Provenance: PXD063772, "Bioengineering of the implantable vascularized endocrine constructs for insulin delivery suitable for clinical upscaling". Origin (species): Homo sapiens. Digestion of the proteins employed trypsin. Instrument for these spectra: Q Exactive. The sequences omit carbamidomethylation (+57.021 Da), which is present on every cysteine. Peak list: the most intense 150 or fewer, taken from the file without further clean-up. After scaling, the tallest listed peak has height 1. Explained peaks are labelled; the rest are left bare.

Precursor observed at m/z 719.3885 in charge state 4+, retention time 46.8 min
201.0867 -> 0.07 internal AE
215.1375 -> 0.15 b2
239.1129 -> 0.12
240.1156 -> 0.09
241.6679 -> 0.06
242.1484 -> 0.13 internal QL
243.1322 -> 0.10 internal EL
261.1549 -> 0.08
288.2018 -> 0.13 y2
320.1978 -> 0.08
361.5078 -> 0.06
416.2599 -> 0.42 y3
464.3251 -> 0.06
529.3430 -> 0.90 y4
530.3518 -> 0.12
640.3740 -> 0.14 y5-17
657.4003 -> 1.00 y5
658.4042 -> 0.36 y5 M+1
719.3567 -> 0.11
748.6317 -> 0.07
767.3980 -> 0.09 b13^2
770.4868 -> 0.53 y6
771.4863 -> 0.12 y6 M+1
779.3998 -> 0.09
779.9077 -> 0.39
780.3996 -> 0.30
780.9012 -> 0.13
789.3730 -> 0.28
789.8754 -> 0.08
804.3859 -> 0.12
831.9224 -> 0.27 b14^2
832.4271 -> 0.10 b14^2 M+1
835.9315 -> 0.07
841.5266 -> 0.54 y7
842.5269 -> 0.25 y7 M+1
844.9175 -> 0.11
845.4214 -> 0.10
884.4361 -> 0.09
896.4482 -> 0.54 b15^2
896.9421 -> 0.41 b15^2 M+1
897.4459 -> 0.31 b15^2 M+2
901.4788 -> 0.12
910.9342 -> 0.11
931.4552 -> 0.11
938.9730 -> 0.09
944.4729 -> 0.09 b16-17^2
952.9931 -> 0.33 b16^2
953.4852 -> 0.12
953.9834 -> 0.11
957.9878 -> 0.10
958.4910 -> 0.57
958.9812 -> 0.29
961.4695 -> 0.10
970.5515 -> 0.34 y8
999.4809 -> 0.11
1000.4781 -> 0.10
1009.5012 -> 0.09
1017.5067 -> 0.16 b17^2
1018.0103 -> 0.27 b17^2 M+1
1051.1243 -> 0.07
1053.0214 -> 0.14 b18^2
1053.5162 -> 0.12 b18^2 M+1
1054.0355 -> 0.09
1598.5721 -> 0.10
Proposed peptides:
#1 TLAEEQHKNQLLQEELEALQLQLR, probability 0.90
Modifications: none
Molecular formula: C124H208N36O42
Error: +0.1 ppm
Matched intensity: 62%
Backbone bonds with an ion: 11 of 23
Protein's organism: Homo sapiens
Observed mass: 2873.525 Da
Order not shown by the fragments: T1-L2, A3-Q13, L23-R24